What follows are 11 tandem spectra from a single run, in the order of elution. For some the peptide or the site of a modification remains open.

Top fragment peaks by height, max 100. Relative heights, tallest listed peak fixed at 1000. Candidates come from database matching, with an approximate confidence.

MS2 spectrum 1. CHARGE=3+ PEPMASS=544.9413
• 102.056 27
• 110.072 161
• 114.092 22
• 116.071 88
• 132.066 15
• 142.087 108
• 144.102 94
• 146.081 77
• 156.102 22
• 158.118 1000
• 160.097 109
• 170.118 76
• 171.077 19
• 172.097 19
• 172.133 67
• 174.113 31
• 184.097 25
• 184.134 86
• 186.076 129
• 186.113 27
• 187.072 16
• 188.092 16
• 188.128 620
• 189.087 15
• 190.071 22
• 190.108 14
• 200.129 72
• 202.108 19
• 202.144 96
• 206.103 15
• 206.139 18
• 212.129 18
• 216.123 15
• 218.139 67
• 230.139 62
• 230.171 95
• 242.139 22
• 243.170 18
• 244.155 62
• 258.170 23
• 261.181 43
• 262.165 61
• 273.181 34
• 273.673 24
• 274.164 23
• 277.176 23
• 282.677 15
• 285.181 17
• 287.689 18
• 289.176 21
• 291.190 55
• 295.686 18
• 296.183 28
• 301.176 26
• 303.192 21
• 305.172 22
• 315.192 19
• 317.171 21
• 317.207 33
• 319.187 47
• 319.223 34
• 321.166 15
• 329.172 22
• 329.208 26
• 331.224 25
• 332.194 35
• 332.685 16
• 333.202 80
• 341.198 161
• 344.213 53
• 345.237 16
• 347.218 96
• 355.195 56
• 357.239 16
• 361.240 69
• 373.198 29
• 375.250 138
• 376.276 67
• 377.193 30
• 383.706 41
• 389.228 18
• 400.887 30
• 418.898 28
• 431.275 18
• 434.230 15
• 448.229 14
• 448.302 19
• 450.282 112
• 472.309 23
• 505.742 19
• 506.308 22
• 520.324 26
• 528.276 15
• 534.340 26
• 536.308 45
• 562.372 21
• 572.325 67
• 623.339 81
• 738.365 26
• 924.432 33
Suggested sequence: (+229.16)-NK(+100.02)HGEDSC(+57.02)K(+229.16)
Certainty: 0.40
Explained peaks:
y1 +K(+229.16): 376.276
y2 +C(+57.02): 536.308
y3 +S: 623.339
y4 +D: 738.365
y6 +GE: 924.432
b1 +(+229.16)-N: 344.213
b2 +K(+100.02): 572.325
b3++ +H: 355.195
b4++ +G: 383.706
b5++ +E: 448.229
b6++ +D: 505.742
immonium E: 102.056
immonium H: 110.072
whole tag: 230.171

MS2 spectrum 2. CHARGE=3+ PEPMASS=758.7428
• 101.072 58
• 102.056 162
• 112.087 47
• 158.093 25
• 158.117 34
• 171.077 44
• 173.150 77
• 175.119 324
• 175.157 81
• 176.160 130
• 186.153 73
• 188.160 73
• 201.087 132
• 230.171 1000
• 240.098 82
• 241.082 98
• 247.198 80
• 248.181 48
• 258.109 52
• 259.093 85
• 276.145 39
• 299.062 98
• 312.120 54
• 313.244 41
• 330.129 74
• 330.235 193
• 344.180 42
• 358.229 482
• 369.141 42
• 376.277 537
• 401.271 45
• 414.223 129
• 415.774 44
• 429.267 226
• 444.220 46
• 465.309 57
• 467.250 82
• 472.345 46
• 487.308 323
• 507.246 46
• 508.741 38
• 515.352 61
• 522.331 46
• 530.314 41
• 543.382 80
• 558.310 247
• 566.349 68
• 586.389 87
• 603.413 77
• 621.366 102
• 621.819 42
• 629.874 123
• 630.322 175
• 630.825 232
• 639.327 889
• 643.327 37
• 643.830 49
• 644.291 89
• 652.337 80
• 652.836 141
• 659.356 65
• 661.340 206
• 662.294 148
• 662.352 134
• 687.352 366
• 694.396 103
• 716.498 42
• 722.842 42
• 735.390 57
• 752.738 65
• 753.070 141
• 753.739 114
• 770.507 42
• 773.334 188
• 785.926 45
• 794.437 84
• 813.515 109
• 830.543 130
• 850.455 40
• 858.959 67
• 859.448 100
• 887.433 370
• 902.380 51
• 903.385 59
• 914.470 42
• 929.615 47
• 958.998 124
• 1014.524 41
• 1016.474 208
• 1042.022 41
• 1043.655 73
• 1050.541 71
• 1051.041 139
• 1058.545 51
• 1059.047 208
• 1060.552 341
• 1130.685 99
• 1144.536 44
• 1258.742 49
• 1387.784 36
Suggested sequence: none found

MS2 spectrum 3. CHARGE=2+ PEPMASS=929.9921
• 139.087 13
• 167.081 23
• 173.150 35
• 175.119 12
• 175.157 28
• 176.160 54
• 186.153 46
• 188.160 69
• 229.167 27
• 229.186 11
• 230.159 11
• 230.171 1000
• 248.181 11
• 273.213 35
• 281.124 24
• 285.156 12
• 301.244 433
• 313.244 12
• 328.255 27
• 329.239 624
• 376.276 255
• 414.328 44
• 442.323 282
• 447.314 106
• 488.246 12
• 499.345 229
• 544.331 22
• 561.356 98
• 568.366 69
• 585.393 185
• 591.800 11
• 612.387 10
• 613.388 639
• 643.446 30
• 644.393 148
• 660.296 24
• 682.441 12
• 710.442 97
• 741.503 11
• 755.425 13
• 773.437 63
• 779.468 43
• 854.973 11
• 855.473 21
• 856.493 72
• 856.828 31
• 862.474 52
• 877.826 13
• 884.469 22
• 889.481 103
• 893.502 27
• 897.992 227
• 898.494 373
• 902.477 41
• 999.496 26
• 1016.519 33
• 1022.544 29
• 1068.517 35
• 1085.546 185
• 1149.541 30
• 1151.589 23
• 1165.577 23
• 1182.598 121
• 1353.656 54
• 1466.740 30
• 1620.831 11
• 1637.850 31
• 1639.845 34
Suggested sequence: (+229.16)-VLGNPS(-18.01)NEEM(+15.99)NAK(+229.16)
Certainty: 0.65
Close rivals: (+229.16)-VLGNPSNE(-18.01)EM(+15.99)NAK(+229.16) - 0.20
From protein: Myosin light chain 1/3, skeletal muscle isoform (Myl1, P05977); Position in protein: 88-100
Explained peaks, assuming the first:
y1 +K(+229.16): 376.276
y2 +A: 447.314
y3 +N: 561.356
y8: 1149.541
b1 +(+229.16)-V: 329.239
b2 +L: 442.323
b3 +G: 499.345
b4 +N: 613.388
b5 +P: 710.442
b6 +S(-18.01): 779.468
b7 +N: 893.502
b8 +E: 1022.544
b9 +E: 1151.589
y3-NH3: 544.331
y4-CH4SO: 644.393
y5-CH4SO: 773.437
y6-CH4SO: 902.477
y7-CH4SO: 1016.519
y8-CH4SO: 1085.546
y9-CH4SO: 1182.598
y11-CH4SO: 1353.656
y12-CH4SO: 1466.740
a1: 301.244
a2: 414.328
a4: 585.393
a5: 682.441
p-CH4SO++: 897.992
internal PS(-18.01)-CO: 139.087
internal PS(-18.01): 167.081
internal NPS(-18.01): 281.124
internal LGN: 285.156
whole tag: 230.171
p-CH4SO++ isotope: 898.494

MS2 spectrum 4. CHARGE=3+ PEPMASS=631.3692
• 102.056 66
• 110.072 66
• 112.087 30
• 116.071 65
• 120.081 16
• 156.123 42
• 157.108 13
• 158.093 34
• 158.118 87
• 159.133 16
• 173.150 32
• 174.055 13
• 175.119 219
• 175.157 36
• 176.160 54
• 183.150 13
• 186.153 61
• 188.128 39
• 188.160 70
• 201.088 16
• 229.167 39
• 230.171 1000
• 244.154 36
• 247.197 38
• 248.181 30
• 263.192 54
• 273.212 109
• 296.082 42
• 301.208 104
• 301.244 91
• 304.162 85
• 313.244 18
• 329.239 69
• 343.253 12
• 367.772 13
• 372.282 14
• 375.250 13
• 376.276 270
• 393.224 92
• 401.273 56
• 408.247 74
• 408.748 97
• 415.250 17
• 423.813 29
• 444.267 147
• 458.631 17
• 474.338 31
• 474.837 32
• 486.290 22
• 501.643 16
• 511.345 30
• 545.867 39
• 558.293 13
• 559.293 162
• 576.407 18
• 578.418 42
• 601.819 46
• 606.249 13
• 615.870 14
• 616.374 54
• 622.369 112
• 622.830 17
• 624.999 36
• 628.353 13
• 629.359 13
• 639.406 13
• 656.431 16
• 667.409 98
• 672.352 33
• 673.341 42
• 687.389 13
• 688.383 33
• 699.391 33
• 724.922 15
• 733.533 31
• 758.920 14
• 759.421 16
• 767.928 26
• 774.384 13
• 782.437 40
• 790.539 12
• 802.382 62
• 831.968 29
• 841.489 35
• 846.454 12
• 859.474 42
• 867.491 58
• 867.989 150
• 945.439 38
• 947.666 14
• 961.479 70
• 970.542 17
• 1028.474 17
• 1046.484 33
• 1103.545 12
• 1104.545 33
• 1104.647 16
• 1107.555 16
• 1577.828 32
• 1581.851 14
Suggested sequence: (+229.16)-VDDNEE(+14.02)TIK(+229.16)K(+229.16)
Certainty: 0.90
Modified residues: a TMT 6/10/11-plex tag on the N-terminus, methylation on E6, a TMT 6/10/11-plex tag on K9 and a TMT 6/10/11-plex tag on K10; Mass error: -0.7 ppm; Intensity explained: 44%; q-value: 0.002; From protein: Adenylate kinase isoenzyme 1 (Ak1, Q9R0Y5); Position in protein: 139-148
Explained peaks:
y1 +K(+229.16): 376.276
y2 +K(+229.16): 733.533
y3++ +I: 423.813
y4 +T: 947.666
y4++: 474.338
y5++ +E(+14.02): 545.867
y7++ +NE: 667.409
y8++ +D: 724.922
y9++ +D: 782.437
b1 +(+229.16)-V: 329.239
b2 +D: 444.267
b3 +D: 559.293
b4 +N: 673.341
b5 +E: 802.382
b6 +E(+14.02): 945.439
b7 +T: 1046.484
b9++ +IK(+229.16): 758.920
b7-H2O: 1028.474
a1: 301.244
a5: 774.384
immonium E: 102.056
whole tag: 230.171
y4++ isotope: 474.837
b9++ isotope: 759.421

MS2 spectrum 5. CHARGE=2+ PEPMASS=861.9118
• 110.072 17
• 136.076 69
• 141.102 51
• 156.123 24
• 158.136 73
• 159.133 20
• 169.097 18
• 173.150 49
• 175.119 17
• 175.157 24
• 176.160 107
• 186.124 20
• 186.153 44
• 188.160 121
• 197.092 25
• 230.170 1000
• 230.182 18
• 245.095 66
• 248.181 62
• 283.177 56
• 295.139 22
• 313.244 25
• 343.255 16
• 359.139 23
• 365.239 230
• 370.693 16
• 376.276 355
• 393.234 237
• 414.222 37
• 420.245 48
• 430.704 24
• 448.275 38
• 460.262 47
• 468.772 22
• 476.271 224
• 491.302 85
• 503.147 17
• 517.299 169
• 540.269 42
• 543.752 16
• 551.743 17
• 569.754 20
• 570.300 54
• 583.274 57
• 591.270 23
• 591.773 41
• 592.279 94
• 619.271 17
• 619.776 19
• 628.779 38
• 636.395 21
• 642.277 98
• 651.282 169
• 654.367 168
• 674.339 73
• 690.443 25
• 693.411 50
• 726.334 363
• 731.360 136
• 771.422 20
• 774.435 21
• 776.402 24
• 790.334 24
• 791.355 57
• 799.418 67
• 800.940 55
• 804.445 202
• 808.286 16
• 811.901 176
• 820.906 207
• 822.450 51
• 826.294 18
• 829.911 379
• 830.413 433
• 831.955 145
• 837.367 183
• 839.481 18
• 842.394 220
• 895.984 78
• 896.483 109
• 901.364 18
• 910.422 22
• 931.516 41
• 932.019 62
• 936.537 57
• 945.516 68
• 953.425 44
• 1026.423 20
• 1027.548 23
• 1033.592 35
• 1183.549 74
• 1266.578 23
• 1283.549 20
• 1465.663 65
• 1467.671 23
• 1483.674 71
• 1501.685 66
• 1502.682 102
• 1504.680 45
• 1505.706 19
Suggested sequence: (+229.16)-YM(+15.99)PPEEGPYK(+229.16) with a calcium ion in place of two protons (+37.947 Da) (unlocalised)
Certainty: 0.90
From protein: Filamin-C (Flnc, Q8VHX6); Position in protein: 1029-1038
Explained peaks:
y1 +K(+229.16): 376.276
y3 +PY: 636.395
y4 +G: 693.411
y5 +E: 822.450
y7++ +PE(+37.95): 543.752
y8 +P: 1183.549
y8++: 592.279
b1 +(+229.16)-Y: 393.234
b2 +M(+15.99): 540.269
b5 +PPE(+37.95): 901.364
y5-H2O: 804.445
y8-H2O++: 583.274
b2-CH4SO: 476.271
b5-CH4SO: 837.367
b9-CH4SO: 1283.549
a1: 365.239
p-CH4SO++: 829.911
immonium Y: 136.076
whole tag: 230.170
p-CH4SO++ isotope: 830.413

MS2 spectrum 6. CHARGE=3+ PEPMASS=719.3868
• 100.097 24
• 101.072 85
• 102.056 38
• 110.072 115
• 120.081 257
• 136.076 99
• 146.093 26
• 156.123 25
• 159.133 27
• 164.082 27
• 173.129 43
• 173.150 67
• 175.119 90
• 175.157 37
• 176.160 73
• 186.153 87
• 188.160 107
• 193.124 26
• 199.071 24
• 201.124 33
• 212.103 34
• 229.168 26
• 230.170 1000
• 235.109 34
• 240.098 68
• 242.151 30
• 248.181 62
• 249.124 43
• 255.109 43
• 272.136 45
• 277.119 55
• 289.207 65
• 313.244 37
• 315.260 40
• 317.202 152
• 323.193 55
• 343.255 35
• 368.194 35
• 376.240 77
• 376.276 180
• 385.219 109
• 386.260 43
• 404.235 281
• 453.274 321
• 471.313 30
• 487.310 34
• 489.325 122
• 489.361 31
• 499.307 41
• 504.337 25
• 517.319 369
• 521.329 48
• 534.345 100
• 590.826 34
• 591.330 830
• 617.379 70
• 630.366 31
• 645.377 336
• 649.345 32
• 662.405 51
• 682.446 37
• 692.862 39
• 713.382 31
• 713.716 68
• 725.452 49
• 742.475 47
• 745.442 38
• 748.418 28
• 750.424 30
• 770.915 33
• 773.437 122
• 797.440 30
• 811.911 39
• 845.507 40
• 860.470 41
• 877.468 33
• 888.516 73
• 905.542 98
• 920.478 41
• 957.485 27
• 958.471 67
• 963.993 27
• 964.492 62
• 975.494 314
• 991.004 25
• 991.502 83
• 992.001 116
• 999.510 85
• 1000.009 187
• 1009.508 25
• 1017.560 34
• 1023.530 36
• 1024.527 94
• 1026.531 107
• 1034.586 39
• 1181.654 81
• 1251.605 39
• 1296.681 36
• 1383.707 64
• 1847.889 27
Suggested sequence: (+229.16)-SSLQQSDFEYK(+229.16)LD(-18.01)R
Certainty: 0.90
Modified residues: a TMT 6/10/11-plex tag on the N-terminus, a TMT 6/10/11-plex tag on K11 and dehydration on D13; Mass error: +3.3 ppm; Intensity explained: 69%; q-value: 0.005; From protein: Nebulin (Neb, A0A571BF58); Position in protein: 6332-6345
Explained peaks:
y1 +R: 175.119
y2 +D(-18.01): 272.136
y3 +L: 385.219
y4 +K(+229.16): 742.475
y5 +Y: 905.542
y5++: 453.274
y6 +E: 1034.586
y7 +F: 1181.654
y7++: 591.330
y8 +D: 1296.681
y9 +S: 1383.707
y13++: 920.478
b1 +(+229.16)-S: 317.202
b2 +S: 404.235
b3 +L: 517.319
b4 +Q: 645.377
b5 +Q: 773.437
b6 +S: 860.470
b7 +D: 975.494
b9 +FE: 1251.605
y2-NH3: 255.109
y3-NH3: 368.194
y4-NH3: 725.452
y5-NH3: 888.516
y6-NH3: 1017.560
y11-NH3++: 811.911
b3-H2O: 499.307
b7-H2O: 957.485
b7-NH3: 958.471
b11-H2O++: 877.468
a1: 289.207
a2: 376.240
a3: 489.325
a4: 617.379
a5: 745.442
p-H2O+++: 713.382
p-NH3+++: 713.716
internal SL-CO: 173.129
internal SL: 201.124
internal LQ: 242.151
internal FE-CO: 249.124
internal FE: 277.119
internal YK(+229.16): 521.329
internal FEYK(+229.16): 797.440
immonium Q: 101.072
immonium E: 102.056
immonium F: 120.081
immonium Y: 136.076
whole tag: 230.170

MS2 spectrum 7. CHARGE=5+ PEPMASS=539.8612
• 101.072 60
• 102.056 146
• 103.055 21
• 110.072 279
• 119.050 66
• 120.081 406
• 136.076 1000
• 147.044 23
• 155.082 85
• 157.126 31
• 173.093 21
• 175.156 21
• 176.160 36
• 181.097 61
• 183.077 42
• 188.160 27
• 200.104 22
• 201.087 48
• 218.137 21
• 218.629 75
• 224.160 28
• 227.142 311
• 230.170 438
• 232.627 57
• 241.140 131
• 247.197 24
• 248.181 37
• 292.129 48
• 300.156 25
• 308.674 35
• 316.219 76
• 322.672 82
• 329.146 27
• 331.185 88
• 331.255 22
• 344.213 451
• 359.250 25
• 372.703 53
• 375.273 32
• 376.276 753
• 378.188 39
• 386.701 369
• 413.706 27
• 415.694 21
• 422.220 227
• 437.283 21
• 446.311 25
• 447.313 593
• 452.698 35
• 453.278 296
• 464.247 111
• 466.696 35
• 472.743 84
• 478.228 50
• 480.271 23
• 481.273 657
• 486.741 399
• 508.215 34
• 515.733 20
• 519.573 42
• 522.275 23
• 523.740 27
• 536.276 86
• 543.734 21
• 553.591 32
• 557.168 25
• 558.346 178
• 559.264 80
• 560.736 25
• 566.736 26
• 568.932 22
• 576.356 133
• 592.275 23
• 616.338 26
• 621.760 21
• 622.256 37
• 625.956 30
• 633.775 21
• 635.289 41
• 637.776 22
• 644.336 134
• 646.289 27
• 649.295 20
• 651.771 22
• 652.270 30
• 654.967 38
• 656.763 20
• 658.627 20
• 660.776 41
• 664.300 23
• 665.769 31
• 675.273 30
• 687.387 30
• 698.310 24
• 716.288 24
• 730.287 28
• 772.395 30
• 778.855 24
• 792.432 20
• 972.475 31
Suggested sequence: (+229.16)-NHYQAEVFSVNFAESEEAK(+229.16) + a calcium ion in place of two protons (+37.947 Da) (site open)
Certainty: 0.90
Explained peaks:
y1 +K(+229.16): 376.276
y2 +A: 447.313
y2++: 224.160
y3 +E: 576.356
y5++ +SE(+37.95): 415.694
y7++ +AE: 515.733
y9++ +NF: 646.289
b1 +(+229.16)-N: 344.213
b2 +H: 481.273
b2++: 241.140
b3 +Y: 644.336
b3++: 322.672
b4 +Q: 772.395
b4++: 386.701
b5++ +A: 422.220
b6 +E: 972.475
b6++: 486.741
b7++ +V: 536.276
y1-NH3: 359.250
y3-H2O: 558.346
y9-NH3++: 637.776
b2-NH3: 464.247
b2-NH3++: 232.627
b4-NH3++: 378.188
b5-NH3++: 413.706
b6-NH3++: 478.228
a1: 316.219
a2: 453.278
a3: 616.338
internal AE-CO: 173.093
internal AE-H2O: 183.077
internal QA: 200.104
internal AE: 201.087
internal YQ: 292.129
internal AEV: 300.156
internal QAE: 329.146
immonium Q: 101.072
immonium E: 102.056
immonium H: 110.072
immonium F: 120.081
immonium Y: 136.076
whole tag: 230.170

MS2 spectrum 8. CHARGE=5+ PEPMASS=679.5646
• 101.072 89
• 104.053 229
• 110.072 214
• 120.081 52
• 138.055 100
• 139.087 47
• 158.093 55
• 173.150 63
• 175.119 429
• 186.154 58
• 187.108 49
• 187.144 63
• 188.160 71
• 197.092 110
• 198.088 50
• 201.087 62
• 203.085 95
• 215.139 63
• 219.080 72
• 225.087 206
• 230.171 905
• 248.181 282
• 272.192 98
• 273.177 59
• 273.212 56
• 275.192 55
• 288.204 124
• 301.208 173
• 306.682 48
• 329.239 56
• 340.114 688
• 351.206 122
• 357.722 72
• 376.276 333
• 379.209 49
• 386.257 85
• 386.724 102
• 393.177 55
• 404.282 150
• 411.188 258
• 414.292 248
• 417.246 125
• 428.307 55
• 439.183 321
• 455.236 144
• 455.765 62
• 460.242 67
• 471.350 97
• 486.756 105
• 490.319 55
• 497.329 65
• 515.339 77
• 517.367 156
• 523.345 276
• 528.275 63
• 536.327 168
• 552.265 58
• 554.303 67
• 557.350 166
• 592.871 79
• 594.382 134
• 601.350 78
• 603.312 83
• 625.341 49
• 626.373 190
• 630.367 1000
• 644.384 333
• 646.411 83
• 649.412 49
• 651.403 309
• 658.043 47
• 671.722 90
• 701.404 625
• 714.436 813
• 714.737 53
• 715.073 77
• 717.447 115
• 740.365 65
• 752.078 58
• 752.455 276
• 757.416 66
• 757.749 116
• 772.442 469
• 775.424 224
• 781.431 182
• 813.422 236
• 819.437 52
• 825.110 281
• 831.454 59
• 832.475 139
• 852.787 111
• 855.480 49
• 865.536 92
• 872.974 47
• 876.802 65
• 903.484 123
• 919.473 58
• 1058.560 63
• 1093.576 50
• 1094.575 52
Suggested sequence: (+229.16)-AITDAAM(+15.99)MAEELK(+229.16)K(+229.16)EQDTSAHLER at M+2
Certainty: 0.60
Close rivals: (+229.16)-AITDAAMM(+15.99)AEELK(+229.16)K(+229.16)EQDTSAHLER at M+2 - 0.40
Explained peaks, assuming the first:
y1 +R: 175.119
y3 +LE: 417.246
y4 +H: 554.303
y5 +A: 625.341
y7 +TS: 813.422
y13+++: 671.722
y14+++ +E: 714.737
y15+++ +E: 757.749
y16+++ +A: 781.431
y17+++ +M: 825.110
b1 +(+229.16)-A: 301.208
b2 +I: 414.292
b3 +T: 515.339
b4 +D: 630.367
b5 +A: 701.404
b6 +A: 772.442
b7 +M(+15.99): 919.473
y1-NH3: 158.093
b3-H2O: 497.329
b7-CH4SO: 855.480
a1: 273.212
immonium Q: 101.072
immonium M: 104.053
immonium H: 110.072
whole tag: 230.171
y14+++ isotope: 715.073

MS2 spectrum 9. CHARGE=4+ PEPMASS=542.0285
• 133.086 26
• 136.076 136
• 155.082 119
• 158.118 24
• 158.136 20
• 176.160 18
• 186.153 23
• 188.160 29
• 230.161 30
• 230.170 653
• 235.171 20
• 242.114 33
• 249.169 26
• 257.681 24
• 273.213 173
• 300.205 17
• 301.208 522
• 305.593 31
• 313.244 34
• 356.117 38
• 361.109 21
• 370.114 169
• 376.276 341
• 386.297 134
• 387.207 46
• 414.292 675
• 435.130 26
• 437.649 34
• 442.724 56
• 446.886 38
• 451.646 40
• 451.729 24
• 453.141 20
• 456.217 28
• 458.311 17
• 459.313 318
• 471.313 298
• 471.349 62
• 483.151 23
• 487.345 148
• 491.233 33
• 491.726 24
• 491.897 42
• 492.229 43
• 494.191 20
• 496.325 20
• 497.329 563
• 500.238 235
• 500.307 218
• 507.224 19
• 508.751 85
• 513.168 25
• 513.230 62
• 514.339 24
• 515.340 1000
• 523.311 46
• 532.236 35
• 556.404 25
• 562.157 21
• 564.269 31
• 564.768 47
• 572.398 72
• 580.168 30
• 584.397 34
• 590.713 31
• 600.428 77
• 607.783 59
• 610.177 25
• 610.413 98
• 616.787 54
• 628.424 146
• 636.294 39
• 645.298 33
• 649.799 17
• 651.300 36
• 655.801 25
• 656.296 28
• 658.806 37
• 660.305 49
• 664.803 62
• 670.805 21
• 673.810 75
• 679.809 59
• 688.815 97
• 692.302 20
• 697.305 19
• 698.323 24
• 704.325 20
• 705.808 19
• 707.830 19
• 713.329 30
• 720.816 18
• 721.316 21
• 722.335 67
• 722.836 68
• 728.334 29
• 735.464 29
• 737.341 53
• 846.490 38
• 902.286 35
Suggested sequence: (+229.16)-ALTLPGSSENEYIM(+15.99)K(+229.16) with a calcium ion in place of two protons (+37.947 Da) (unlocalised)
Certainty: 0.90
From protein: Exportin-2 (Cse1l, Q9ERK4); Position in protein: 560-574
Explained peaks:
y1 +K(+229.16): 376.276
y2 +M(+15.99): 523.311
y9++: 692.302
y10++ +G: 720.816
b1 +(+229.16)-A: 301.208
b2 +L: 414.292
b3 +T: 515.340
b4 +L: 628.424
y2-CH4SO: 459.313
y3-CH4SO: 572.398
y4-CH4SO: 735.464
y9-CH4SO++: 660.305
y10-CH4SO++: 688.815
b3-H2O: 497.329
b4-H2O: 610.413
a1: 273.213
a2: 386.297
a3: 487.345
a4: 600.428
internal PG: 155.082
internal PGS: 242.114
internal PGSSE(+37.95)N: 610.177
immonium Y: 136.076
whole tag: 230.170
y10++ isotope: 721.316

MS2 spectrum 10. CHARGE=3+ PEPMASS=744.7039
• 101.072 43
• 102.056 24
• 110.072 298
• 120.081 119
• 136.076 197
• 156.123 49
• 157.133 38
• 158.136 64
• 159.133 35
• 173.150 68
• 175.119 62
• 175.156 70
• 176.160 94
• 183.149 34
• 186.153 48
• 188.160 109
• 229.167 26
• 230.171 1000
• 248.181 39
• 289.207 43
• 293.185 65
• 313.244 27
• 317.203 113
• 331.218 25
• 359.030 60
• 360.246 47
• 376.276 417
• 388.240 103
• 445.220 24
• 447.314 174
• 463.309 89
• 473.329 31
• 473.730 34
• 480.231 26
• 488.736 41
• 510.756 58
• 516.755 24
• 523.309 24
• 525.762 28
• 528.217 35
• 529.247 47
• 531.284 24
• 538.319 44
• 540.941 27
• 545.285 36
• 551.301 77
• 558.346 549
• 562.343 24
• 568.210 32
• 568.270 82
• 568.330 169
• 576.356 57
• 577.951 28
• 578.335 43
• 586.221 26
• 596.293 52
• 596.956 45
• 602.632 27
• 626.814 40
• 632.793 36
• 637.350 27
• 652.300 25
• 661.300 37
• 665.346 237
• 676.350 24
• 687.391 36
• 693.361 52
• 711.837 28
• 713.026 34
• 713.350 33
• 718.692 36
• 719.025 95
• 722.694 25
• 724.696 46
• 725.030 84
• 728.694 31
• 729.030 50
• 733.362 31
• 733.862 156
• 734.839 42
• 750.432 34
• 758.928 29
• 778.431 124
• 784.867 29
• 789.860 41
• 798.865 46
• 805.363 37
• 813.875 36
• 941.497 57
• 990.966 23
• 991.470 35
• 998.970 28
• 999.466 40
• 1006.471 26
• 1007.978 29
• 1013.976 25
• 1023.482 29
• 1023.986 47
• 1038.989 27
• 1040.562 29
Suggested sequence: (+229.16)-SAYNIYVSESFQEAK(+229.16) plus a calcium ion in place of two protons (+37.947 Da), site not determined
Certainty: 0.90
From protein: Transcription factor A, mitochondrial (Tfam, P40630); Position in protein: 159-173
Explained peaks:
y1 +K(+229.16): 376.276
y2 +A: 447.314
y5++ +FQE(+37.95): 445.220
y6++ +S: 488.736
b1 +(+229.16)-S: 317.203
b2 +A: 388.240
b3 +Y: 551.301
b4 +N: 665.346
b5 +I: 778.431
b6 +Y: 941.497
b7 +V: 1040.562
y3-H2O: 596.293
a1: 289.207
a2: 360.246
a3: 523.309
a4: 637.350
a5: 750.432
immonium Q: 101.072
immonium E: 102.056
immonium F: 120.081
immonium Y: 136.076
whole tag: 230.171

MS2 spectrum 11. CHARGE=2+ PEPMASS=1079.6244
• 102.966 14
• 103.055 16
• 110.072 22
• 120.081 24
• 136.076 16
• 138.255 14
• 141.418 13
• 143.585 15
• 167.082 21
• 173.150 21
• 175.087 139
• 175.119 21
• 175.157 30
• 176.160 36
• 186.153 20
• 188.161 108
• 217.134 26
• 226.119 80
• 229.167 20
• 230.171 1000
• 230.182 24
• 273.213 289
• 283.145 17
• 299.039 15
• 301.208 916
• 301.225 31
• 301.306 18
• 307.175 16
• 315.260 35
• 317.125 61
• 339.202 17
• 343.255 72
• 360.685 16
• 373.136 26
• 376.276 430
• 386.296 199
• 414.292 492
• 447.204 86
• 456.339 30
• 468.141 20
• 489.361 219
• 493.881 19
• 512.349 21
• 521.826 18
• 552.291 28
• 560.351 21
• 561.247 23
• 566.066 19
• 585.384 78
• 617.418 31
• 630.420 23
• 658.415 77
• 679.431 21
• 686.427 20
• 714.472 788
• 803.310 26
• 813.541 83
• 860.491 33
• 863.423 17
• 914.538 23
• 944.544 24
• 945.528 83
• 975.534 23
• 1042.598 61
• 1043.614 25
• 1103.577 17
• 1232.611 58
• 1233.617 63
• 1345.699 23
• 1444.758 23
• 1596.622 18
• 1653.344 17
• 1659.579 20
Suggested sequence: (+229.16)-ALPFW(+15.99)NEEIVPQIK(+229.16)
Certainty: 0.75
Explained peaks:
y1 +K(+229.16): 376.276
y2 +I: 489.361
y3 +Q: 617.418
y4 +P: 714.472
y5 +V: 813.541
b1 +(+229.16)-A: 301.208
b2 +L: 414.292
b4 +PF: 658.415
b5 +W(+15.99): 860.491
b7 +NE: 1103.577
b8 +E: 1232.611
b9 +I: 1345.699
b10 +V: 1444.758
a1: 273.213
a2: 386.296
a4: 630.420
internal PQ: 226.119
internal W(+15.99)N: 317.125
internal PQI: 339.202
internal NEE: 373.136
internal PFW(+15.99): 447.204
internal PFW(+15.99)N: 561.247
immonium F: 120.081
whole tag: 230.171
b8 isotope: 1233.617

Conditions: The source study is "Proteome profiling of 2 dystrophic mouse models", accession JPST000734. The material is from Mus musculus. The sample: strain: C57BL/6 background; material: tibialis anterior muscle; health: mixed: healthy and Duchenne muscular dystrophy models; time: 16 weeks of age; multiplexed genotypes: wild type, mdx, mdx52 (3 mice each); fraction: IEF fraction 57. Proteins were proteolysed with trypsin. MS instrument: Q Exactive | fragmentation: HCD.